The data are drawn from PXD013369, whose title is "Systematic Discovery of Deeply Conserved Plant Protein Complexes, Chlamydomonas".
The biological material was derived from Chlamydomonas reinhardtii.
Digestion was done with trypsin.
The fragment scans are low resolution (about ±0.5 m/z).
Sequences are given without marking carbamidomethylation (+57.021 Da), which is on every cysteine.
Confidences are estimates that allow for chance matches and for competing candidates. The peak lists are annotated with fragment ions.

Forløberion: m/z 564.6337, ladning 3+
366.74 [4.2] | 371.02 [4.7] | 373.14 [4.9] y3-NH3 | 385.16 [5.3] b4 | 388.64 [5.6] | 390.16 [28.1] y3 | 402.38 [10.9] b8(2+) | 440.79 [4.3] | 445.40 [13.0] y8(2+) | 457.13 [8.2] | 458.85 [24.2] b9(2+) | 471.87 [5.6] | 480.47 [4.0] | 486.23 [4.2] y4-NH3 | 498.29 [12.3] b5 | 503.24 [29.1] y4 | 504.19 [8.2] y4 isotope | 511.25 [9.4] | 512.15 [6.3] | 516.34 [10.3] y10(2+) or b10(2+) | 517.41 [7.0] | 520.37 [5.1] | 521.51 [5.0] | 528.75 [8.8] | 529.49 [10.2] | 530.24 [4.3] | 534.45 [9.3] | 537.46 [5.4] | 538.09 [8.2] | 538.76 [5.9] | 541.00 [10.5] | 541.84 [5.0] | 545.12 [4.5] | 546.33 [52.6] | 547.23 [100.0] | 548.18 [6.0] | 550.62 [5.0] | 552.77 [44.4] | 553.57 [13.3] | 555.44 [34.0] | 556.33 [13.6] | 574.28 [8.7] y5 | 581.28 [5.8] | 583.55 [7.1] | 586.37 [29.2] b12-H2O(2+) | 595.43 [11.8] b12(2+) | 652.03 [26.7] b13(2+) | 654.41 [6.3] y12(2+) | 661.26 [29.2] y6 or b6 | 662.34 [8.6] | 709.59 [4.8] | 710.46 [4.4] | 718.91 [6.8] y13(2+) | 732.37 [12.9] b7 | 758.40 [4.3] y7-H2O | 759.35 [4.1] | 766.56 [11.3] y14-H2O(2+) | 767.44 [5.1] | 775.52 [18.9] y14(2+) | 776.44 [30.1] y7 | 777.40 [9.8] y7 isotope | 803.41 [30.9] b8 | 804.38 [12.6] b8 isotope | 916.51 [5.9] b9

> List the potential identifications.
AALELYAALDSALDQK (0.99)

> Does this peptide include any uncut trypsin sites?
Count: 0.